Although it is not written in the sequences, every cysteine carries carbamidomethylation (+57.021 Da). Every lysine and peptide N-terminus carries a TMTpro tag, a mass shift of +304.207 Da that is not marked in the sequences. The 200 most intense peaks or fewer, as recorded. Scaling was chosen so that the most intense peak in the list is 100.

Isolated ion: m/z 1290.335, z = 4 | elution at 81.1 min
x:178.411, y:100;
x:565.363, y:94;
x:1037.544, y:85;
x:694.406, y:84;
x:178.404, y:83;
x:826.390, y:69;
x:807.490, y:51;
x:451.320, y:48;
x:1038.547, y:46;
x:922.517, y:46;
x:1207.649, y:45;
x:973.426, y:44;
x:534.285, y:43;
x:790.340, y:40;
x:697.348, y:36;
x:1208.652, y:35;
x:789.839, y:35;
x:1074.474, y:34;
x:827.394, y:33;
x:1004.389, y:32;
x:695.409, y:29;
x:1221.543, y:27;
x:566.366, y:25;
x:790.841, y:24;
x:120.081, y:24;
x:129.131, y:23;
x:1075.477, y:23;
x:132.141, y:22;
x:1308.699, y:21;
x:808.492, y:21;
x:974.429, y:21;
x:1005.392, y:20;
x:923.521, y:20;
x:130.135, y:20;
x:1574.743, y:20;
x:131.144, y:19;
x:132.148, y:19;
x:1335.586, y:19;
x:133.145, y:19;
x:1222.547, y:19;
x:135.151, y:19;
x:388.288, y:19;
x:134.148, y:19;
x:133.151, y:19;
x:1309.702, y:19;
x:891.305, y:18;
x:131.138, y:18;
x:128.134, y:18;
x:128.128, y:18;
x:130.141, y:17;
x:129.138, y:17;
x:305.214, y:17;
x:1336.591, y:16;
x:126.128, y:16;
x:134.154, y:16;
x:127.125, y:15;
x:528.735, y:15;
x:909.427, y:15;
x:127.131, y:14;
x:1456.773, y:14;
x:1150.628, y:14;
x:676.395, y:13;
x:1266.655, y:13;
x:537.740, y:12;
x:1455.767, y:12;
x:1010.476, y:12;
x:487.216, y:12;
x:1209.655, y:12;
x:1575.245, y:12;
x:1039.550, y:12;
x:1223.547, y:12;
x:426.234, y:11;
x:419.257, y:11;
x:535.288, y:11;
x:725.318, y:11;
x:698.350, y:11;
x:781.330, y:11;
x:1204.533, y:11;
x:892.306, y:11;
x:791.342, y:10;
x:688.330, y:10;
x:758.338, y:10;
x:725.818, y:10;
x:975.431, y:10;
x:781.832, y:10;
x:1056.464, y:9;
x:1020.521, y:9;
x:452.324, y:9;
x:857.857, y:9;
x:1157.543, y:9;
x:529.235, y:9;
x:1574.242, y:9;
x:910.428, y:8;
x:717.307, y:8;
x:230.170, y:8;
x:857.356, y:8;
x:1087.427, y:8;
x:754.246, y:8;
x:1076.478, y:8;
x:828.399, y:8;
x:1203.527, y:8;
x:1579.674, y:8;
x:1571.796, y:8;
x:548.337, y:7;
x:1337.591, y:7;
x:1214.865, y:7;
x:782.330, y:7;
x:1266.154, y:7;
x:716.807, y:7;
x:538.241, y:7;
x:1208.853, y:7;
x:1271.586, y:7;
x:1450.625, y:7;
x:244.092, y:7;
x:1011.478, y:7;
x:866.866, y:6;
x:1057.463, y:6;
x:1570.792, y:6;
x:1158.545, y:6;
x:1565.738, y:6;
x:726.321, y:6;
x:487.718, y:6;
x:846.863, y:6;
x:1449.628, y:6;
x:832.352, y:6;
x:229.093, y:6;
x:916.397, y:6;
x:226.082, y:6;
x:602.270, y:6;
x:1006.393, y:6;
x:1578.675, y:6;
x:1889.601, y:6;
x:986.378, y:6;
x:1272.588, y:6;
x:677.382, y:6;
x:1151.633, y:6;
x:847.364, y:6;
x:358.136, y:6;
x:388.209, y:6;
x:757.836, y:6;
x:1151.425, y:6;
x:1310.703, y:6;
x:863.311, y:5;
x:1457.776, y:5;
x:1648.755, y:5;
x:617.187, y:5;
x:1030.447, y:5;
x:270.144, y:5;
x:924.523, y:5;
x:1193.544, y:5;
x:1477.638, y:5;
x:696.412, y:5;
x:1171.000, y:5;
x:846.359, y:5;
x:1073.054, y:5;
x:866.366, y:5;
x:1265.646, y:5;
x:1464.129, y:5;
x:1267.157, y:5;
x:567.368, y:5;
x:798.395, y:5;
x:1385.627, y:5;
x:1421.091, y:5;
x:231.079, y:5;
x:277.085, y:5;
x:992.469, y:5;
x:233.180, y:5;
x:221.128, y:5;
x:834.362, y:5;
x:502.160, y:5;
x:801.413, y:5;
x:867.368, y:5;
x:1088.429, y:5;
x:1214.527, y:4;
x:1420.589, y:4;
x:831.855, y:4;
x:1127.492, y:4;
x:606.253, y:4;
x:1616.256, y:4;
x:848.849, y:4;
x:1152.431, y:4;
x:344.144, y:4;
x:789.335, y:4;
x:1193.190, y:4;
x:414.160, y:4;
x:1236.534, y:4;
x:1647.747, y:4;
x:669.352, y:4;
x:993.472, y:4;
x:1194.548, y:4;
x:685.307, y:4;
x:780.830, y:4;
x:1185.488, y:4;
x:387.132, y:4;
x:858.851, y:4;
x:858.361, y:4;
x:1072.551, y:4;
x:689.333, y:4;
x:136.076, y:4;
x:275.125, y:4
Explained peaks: 565.36 y2; 1037.54 y6; 694.41 y3; 826.39 b4; 807.49 y4; 451.32 y1; 1038.55 y6 iso1; 922.52 y5; 1207.65 y8; 973.43 b5; 534.29 b2; 697.35 b3; 1208.65 y8 iso1; 1074.47 b6; 827.39 b4 iso1; 695.41 y3 iso1; 1221.54 b7; 566.37 y2 iso1; 120.08 imm. F; 129.13 reporter ion; 1075.48 b6 iso1; 132.14 reporter ion; 1308.70 y9; 808.49 y4 iso1; 974.43 b5 iso1; 923.52 y5 iso1; 130.14 reporter ion; 131.14 reporter ion; 132.15 reporter ion; 1335.59 b8; 133.15 reporter ion; 1222.55 b7 iso1; 135.15 reporter ion; 134.15 reporter ion; 133.15 reporter ion; 1309.70 y9 iso1; 131.14 reporter ion; 128.13 reporter ion; 128.13 reporter ion; 130.14 reporter ion; 129.14 reporter ion; 305.21 cleaved tag; 1336.59 b8 iso1; 126.13 reporter ion; 134.15 reporter ion; 127.13 reporter ion; 909.43 b5-CH4SO; 127.13 reporter ion; 1456.77 y10 iso1; 1150.63 y7; 676.40 y3-H2O; 1266.66 y19^2 iso2; 1455.77 y10; 1010.48 b6-CH4SO; 1209.66 y8 iso2; 1039.55 y6 iso2; 1223.55 b7 iso2; 426.23 int. PTVQ; 419.26 b1; 535.29 b2 iso1; 698.35 b3 iso1; 1204.53 b7-H2O iso1; 688.33 int. PTVQFD; 975.43 b5 iso2; 1056.46 b6-H2O; 1020.52 y6-NH3; 452.32 y1 iso1; 1157.54 b7-CH4SO; 910.43 b5-CH4SO iso1; 754.25 int. PCEDDH; 1076.48 b6 iso2; 828.40 b4 iso2; 1203.53 b7-H2O; 1579.67 b10 iso1; 1571.80 y11 iso1; 548.34 y2-NH3; 1337.59 b8 iso2; 1266.15 y19^2 iso1; 1271.59 b8-CH4SO; 1450.63 b9 iso1; 244.09 int. NE; 1011.48 b6-CH4SO iso1; 1057.46 b6-H2O iso1; 1570.79 y11; 1158.55 b7-CH4SO iso1; 1449.63 b9; 229.09 int. NN; 226.08 int. NE-H2O; 1578.68 b10; 1272.59 b8-CH4SO iso1; 677.38 y3-NH3; 1151.63 y7 iso1; 358.14 int. NNE; 388.21 int. HHL; 1310.70 y9 iso2; 1457.78 y10 iso2; 617.19 int. PCEDD; 924.52 y5 iso2; 1193.54 a7; 696.41 y3 iso2; 1265.65 y19^2; 1267.16 y19^2 iso3; 567.37 y2 iso2; 798.40 a4; 1385.63 b9-CH4SO; 277.09 int. EM[Oxidation]; 502.16 int. PCED; 344.14 int. IDD; 669.35 a3; 1194.55 a7 iso1; 387.13 int. PCE; 689.33 int. PTVQFD iso1; 136.08 imm. Y; 275.13 int. HH
Candidates: {"NDYEM[Oxidation]TFNNETSVM[Oxidation]PCEDDHHLPTVQFDFTGIDDLENK": 0.99}
Molecular formula: C209[13C]14H331N51[15N]4O79S3
Monoisotopic mass: 5157.3087 Da
Matched intensity: 69%
Species: Homo sapiens
Precursor neutral mass: 5157.311 Da
Residues the ladder does not order: T11-D19, H20-F27

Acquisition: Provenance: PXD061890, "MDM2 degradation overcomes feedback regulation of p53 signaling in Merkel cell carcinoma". Sample from Homo sapiens. Digest: trypsin. Fragmentation was carried out by HCD, with Orbitrap Fusion Lumos as the instrument.